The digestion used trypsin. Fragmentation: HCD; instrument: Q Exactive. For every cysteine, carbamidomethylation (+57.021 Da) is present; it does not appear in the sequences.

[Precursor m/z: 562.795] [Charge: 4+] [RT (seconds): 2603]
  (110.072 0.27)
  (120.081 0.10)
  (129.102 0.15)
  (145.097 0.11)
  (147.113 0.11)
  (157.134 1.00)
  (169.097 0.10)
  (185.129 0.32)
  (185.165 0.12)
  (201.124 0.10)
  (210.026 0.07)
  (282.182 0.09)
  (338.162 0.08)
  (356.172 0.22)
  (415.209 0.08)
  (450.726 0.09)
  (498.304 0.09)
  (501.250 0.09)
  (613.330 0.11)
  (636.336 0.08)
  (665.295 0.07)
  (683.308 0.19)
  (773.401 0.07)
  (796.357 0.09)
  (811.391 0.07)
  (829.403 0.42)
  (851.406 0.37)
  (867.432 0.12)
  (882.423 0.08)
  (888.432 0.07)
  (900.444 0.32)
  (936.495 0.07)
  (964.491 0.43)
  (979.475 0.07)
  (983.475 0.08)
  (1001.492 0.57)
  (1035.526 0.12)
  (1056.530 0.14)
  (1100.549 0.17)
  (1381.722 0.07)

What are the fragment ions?
y1	147.113
y4	498.304
y5	613.330
y7	829.403
y7 2+	415.209
y8	900.444
y8 2+	450.726
y9	1001.492
y9 2+	501.250
y10	1100.549
y13	1381.722
b2	185.129
b8	867.432
b9	964.491
b10	1035.526
y1-H2O	129.102
y7-H2O	811.391
y8-H2O	882.423
y9-H2O	983.475
a2	157.134
a9	936.495
int. PA	169.097
int. VT	201.124
int. PAL	282.182
int. AFH	356.172
imm(H)	110.072
imm(F)	120.081

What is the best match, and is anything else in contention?
ALAFHPTEPALVTASEDHTLK [0.99]

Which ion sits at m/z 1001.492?
It is y9 at m/z 1001.492: the last 9 residues (TASEDHTLK), charge 1+.

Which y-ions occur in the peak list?
y1, y4, y5, y7, y8, y9, y10 and y13.

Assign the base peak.
The signal at m/z 157.134 is annotated a2: the first 2 residues (AL), charge 1+, minus CO.